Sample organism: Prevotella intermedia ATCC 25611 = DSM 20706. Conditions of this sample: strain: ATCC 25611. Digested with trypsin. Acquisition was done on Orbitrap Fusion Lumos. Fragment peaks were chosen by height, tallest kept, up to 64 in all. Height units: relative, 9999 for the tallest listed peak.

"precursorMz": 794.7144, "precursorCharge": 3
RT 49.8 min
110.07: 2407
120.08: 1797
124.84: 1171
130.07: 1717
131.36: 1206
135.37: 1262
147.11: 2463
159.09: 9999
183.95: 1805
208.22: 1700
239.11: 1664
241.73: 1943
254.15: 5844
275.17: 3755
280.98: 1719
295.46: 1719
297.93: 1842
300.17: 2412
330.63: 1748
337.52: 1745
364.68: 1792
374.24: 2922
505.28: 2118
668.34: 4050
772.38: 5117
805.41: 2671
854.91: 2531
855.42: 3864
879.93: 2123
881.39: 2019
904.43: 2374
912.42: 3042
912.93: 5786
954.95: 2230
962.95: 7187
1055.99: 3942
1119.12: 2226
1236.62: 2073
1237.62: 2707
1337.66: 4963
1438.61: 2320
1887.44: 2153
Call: GTLWTN[+0.9840]FSHTFGNLHYMVGAK [95%]
Elemental formula: C110H156N28O30S
Share of listed intensity explained: 69%
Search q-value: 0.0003
Precursor neutral mass: 2381.121 Da
Annotated peaks: 147.11 -> y(1), 275.17 -> y(3), 374.24 -> y(4), 505.28 -> y(5), 668.34 -> y(6), 805.41 -> y(7), 1236.62 -> y(11), 1337.66 -> y(12), 854.91 -> y(15)^2, 912.42 -> y(16)^2, 962.95 -> y(17)^2, 1055.99 -> y(18)^2, 772.38 -> y(14)-18^2, 254.15 -> b(3)-18, 239.11 -> internal HT, 300.17 -> internal LW, 110.07 -> imm. H, 120.08 -> imm. F, 159.09 -> imm. W, 855.42 -> y(15)^2 isotope, 912.93 -> y(16)^2 isotope, 1237.62 -> y(11) isotope